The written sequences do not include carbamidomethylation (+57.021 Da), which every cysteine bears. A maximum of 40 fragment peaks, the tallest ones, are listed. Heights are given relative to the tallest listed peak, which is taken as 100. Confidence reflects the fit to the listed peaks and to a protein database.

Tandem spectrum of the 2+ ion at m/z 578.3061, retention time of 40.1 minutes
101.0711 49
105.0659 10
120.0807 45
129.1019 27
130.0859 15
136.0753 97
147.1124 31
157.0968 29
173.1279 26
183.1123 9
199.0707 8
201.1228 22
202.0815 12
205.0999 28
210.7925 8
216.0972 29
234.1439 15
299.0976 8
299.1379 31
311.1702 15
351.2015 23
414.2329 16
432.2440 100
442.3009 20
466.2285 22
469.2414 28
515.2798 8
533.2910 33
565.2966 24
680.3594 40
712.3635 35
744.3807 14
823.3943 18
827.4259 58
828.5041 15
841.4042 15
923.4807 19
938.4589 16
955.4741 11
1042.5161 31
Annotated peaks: 147.1124 -> y1, 234.1439 -> y2, 432.2440 -> y4, 533.2910 -> y5, 680.3594 -> y6, 827.4259 -> y7, 1042.5161 -> y9, 201.1228 -> b2, 129.1019 -> y1-H2O, 130.0859 -> y1-NH3, 414.2329 -> y4-H2O, 515.2798 -> y5-H2O, 938.4589 -> y8-NH3, 469.2414 -> y8-H2O 2+, 183.1123 -> b2-H2O, 311.1702 -> b3-H2O, 173.1279 -> a2, 216.0972 -> internal SQ, 101.0711 -> Q immonium, 120.0807 -> F immonium
Candidate sequences:
- ISQFFTPTSK: firm
Modified residues: none; Molecular formula: C54H82N12O16; Precursor error: +0.4 ppm; Protein match: High mobility group protein B1-like isoform X1 (LOC116287348, A0A6P8HBL0); Measured neutral mass: 1154.598 Da

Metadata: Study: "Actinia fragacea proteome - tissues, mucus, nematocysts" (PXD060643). Origin (species): Actinia fragacea. Sample details: material: nematocysts; extract: SDT buffer protein extract, trypsin digest. The digestion used trypsin. Mass spectrometer: Q Exactive HF.